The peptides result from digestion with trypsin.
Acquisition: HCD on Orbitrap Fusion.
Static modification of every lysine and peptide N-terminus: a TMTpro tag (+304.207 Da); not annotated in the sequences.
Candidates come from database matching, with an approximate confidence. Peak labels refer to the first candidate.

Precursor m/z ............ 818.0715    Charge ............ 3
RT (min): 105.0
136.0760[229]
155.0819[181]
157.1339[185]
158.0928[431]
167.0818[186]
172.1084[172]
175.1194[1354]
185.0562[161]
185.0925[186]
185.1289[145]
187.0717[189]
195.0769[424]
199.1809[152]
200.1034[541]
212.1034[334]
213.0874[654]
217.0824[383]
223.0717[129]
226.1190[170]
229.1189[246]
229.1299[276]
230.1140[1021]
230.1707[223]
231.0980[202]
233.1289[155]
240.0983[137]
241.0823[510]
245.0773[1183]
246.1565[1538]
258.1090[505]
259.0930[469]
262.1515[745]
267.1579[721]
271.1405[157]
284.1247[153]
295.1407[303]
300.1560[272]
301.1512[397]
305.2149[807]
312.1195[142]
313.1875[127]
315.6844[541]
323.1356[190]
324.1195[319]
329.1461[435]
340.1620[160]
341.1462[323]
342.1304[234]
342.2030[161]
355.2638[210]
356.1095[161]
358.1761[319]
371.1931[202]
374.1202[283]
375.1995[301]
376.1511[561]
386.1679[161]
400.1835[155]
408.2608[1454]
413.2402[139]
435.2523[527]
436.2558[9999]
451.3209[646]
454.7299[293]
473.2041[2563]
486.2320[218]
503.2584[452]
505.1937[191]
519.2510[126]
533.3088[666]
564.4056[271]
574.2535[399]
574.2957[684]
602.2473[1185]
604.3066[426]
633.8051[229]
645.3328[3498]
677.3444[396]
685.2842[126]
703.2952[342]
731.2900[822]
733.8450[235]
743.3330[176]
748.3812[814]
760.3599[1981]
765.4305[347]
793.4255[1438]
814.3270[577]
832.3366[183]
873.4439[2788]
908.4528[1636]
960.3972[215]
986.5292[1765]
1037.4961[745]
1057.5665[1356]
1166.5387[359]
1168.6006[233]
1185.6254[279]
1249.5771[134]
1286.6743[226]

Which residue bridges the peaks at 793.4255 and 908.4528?
Difference 115.0273, in line with aspartate (D) (residue mass 115.0269).

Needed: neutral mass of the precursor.
2451.193 Da, the result of (m/z minus 1.00728) times 3.

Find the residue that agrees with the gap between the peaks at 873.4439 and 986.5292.
A difference of 113.0853 is observed; it matches leucine or isoleucine (L/I), residue mass 113.0841.

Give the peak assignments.
* 136.08 = imm(Y)
* 157.13 = int. AI-CO
* 158.09 = y1-NH3
* 172.11 = int. QA-CO
* 175.12 = y1
* 185.13 = int. AI
* 187.07 = int. DA
* 200.10 = int. QA
* 212.10 = int. TQ-H2O
* 213.09 = int. ET-H2O
* 217.08 = int. DE-CO
* 229.12 = int. ID
* 229.13 = y2-NH3
* 230.11 = int. TQ
* 231.10 = int. ET
* 240.10 = int. QE-H2O
* 241.08 = int. EE-H2O
* 245.08 = int. DE
* 246.16 = y2
* 258.11 = int. QE
* 259.09 = int. EE
* 271.14 = int. AAQ
* 300.16 = int. IDA
* 301.15 = int. TQA
* 305.21 = cleaved tag
* 313.19 = int. QAI
* 329.15 = int. AQE
* 342.20 = int. IID
* 356.11 = int. DEE-H2O
* 358.18 = y3-NH3
* 371.19 = int. IDAA
* 374.12 = int. DEE
* 375.20 = y3
* 376.15 = int. PYD
* 386.17 = int. DAAQ
* 400.18 = int. AAQE
* 408.26 = a1
* 413.24 = int. AIID
* 436.26 = b1
* 473.20 = int. PPYD
* 486.23 = y4-NH3
* 503.26 = y4
* 505.19 = int. PYDE
* 533.31 = b2
* 574.30 = y5
* 602.25 = int. PPYDE
* 645.33 = y6
* 731.29 = int. PPYDEE
* 743.33 = y7-NH3
* 760.36 = y7
* 765.43 = a4
* 793.43 = b4
* 873.44 = y8
* 908.45 = b5
* 986.53 = y9
* 1037.50 = b6
* 1057.57 = y10
* 1166.54 = b7
* 1168.60 = y11-NH3
* 1185.63 = y11
* 1249.58 = b8-H2O
* 1286.67 = y12

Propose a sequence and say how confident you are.
MPPYDEETQAIIDAAQEAR (very high, 99%)

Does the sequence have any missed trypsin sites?
Missed cleavages: none.

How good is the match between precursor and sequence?
Computed m/z 818.0710, giving +0.6 ppm error.

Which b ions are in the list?
b1, b2, b4, b5, b6 and b7.

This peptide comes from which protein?
Glucosidase 2 subunit beta (Prkcsh, F7EM53), residues 353 to 371.